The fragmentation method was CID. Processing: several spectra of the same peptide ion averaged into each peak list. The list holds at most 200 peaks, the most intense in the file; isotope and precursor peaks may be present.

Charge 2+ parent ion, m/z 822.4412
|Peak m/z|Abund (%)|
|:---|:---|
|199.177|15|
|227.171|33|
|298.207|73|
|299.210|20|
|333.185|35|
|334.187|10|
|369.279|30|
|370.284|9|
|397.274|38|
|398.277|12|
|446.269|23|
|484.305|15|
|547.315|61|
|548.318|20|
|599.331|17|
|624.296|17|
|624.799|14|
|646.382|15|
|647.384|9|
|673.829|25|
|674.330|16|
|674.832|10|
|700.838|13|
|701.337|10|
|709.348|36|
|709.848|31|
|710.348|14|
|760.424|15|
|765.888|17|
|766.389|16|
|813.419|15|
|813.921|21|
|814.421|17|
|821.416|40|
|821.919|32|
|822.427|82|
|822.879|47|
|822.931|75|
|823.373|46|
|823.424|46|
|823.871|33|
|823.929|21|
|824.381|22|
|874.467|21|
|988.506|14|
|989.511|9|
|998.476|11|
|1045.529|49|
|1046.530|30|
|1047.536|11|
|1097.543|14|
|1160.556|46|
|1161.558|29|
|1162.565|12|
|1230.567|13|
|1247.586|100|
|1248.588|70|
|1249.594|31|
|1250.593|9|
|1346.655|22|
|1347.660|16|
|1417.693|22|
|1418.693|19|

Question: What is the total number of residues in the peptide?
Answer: Length: 15 residues.

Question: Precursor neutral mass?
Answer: Taking the proton mass 1.00728 off the m/z and then multiplying by 2 gives 1642.868 Da.

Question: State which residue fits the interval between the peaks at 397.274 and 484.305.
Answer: The gap is 87.031, which matches serine (S), residue mass 87.032.

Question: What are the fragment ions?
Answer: 333.185: y_2, 446.269: y_3, 547.315: y_4, 646.382: y_5, 760.424: y_6, 874.467: y_7, 988.506: y_8, 1045.529: y_9, 1160.556: y_10, 1247.586: y_11, 624.296: y_11^2, 1346.655: y_12, 673.829: y_12^2, 1417.693: y_13, 709.348: y_13^2, 765.888: y_14^2, 227.171: b_2, 298.207: b_3, 397.274: b_4, 484.305: b_5, 599.331: b_6, 998.476: b_10, 1097.543: b_11, 1230.567: y_11-NH3, 700.838: y_13-NH3^2, 199.177: a_2, 369.279: a_4, 813.419: p-H2O^2, 813.921: p-NH3^2, 822.427: p^2, 299.210: b_3 iso1, 334.187: y_2 iso1, 370.284: a_4 iso1, 398.277: b_4 iso1, 548.318: y_4 iso1, 624.799: y_11^2 iso1, 647.384: y_5 iso1, 674.330: y_12^2 iso1, 674.832: y_12^2 iso2, 701.337: y_13-NH3^2 iso1, 709.848: y_13^2 iso1, 710.348: y_13^2 iso2, 766.389: y_14^2 iso1, 814.421: p-NH3^2 iso1, 822.931: p^2 iso1, 823.424: p^2 iso2, 823.929: p^2 iso3, 989.511: y_8 iso1, 1046.530: y_9 iso1, 1047.536: y_9 iso2, 1161.558: y_10 iso1, 1162.565: y_10 iso2, 1248.588: y_11 iso1, 1249.594: y_11 iso2, 1250.593: y_11 iso3, 1347.660: y_12 iso1, 1418.693: y_13 iso1

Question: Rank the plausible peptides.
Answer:
  ILAVSDGNNNVTLWK: 0.99

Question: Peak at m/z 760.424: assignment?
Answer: The signal at m/z 760.424 corresponds to y_6, namely the last 6 residues (NVTLWK), charge 1+.

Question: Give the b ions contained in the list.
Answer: b2, b3, b4, b5, b6, b10 and b11.

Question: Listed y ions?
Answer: y2, y3, y4, y5, y6, y7, y8, y9, y10, y11, y12, y13 and y14.